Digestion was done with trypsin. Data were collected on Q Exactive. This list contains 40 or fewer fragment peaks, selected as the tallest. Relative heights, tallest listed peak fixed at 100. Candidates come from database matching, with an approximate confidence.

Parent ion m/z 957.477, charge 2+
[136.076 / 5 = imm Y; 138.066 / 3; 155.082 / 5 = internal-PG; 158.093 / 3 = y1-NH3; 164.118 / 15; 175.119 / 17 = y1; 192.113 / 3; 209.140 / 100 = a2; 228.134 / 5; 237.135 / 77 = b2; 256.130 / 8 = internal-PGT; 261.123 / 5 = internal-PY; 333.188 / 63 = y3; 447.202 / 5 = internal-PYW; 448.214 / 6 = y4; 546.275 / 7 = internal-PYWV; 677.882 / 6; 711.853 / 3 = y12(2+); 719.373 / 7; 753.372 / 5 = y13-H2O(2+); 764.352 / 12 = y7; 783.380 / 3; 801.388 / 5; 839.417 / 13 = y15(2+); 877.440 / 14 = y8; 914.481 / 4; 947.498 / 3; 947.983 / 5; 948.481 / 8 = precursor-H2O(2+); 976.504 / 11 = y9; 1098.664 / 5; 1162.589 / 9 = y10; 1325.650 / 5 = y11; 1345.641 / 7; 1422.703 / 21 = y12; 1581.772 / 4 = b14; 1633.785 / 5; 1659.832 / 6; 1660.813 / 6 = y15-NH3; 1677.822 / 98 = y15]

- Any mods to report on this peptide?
  Yes, the following: deamidation on N14.

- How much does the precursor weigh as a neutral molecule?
  Result 1912.939 Da; calc: (m/z − 1.00728) × 2.

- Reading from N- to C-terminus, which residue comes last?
  Arginine, i.e. R.

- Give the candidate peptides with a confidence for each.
  HVPGTPYWVITNTN[Deamidated]TGR
Confidence: 0.99